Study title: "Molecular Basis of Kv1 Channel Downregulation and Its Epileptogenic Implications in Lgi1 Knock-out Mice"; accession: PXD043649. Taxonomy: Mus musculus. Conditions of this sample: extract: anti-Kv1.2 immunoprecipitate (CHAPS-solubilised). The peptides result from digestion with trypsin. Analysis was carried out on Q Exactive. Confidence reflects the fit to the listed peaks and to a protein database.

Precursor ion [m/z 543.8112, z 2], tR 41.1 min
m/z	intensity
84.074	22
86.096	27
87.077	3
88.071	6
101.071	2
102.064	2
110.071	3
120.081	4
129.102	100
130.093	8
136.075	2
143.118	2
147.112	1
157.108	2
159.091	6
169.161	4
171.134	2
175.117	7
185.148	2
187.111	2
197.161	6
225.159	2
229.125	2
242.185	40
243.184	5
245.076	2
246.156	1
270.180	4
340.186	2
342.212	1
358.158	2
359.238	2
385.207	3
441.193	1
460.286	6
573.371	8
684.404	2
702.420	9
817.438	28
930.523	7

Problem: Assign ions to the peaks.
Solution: a1 129.102, a2 242.185, y7 817.438, L/I immonium 86.096, y5 573.371, y1 175.117, y8 930.523, y4 460.286, b2 270.180, b3 385.207, internal-DE 245.076, y1-H2O 157.108, y3 359.238, y6-H2O 684.404, internal-LDE 358.158, y2 246.156, y3-NH3 342.212

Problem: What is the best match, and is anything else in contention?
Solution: (+57.02)-VLDELTLAR [probable, 90%]

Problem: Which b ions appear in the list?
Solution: b2 and b3.

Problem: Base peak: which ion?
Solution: Assignment for m/z 129.102: a1, i.e. the first residue (V), charge 1+, minus CO.